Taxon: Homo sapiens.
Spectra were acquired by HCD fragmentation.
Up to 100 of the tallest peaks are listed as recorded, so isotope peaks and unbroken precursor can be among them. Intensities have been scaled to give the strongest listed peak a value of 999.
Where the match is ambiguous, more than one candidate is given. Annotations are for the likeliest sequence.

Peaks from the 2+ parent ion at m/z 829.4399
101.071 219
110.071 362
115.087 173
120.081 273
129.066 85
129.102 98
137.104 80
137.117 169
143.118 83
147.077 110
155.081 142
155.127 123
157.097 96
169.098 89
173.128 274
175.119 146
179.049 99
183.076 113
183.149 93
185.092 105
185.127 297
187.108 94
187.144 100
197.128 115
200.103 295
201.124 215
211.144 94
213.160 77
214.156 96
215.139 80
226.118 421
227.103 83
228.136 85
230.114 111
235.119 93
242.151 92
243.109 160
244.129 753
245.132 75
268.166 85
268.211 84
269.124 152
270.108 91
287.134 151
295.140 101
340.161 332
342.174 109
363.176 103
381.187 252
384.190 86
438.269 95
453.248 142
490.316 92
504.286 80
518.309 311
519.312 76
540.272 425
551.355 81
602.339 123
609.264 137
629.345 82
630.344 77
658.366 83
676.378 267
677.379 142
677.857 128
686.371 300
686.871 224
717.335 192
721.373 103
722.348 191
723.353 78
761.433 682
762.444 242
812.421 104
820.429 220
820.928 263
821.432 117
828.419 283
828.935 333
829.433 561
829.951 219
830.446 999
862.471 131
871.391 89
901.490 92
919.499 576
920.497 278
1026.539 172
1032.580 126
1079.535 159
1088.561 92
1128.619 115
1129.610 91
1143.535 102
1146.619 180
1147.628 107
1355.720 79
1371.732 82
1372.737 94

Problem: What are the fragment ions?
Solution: 244.129 -> y2 | 761.433 -> y7 | 919.499 -> y9 | 829.433 -> p²⁺ | 226.118 -> y2-H2O | 110.071 -> imm H | 340.161 -> PQN internal | 518.309 -> PGLLH internal | 686.371 -> y13²⁺ | 200.103 -> b2 | 920.497 -> y9 isotope | 820.928 -> p-NH3²⁺ | 381.187 -> y3 | 686.871 -> y13²⁺ isotope | 820.429 -> p-H2O²⁺ | 101.071 -> a1 | 722.348 -> b7-NH3 | 1146.619 -> y11 | 243.109 -> QN internal | 269.124 -> b3-H2O | 287.134 -> b3 | 155.081 -> PG internal | 453.248 -> PQNL internal | 609.264 -> b6-NH3 | 862.471 -> y8 | 677.857 -> y13-NH3²⁺ | 1032.580 -> y10 | 821.432 -> p-NH3²⁺ isotope | 1128.619 -> y11-H2O | 183.076 -> b2-NH3 | 147.077 -> y1 | 1147.628 -> y11 isotope | 185.092 -> SP internal | 363.176 -> y3-H2O | 157.097 -> SP-CO internal | 1372.737 -> y13 isotope | 235.119 -> HP internal | 901.490 -> y9-H2O | 270.108 -> b3-NH3 | 384.190 -> b4 | 129.066 -> y1-H2O | 228.136 -> NL internal | 268.166 -> PGL internal | 227.103 -> y2-NH3 | 1371.732 -> y13 | 723.353 -> b7-NH3 isotope | 519.312 -> PGLLH internal isotope | 245.132 -> y2 isotope

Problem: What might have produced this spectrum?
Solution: QASPQNLGTPGLLHPQ
Reliability: 99%

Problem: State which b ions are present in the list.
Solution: b2, b3 and b4.

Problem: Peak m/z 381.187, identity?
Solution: Ion y3 is the peak at m/z 381.187: the last 3 residues (HPQ), charge 1+.

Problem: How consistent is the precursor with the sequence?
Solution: The mass error is +4.1 ppm, as the calculated m/z is 829.4365.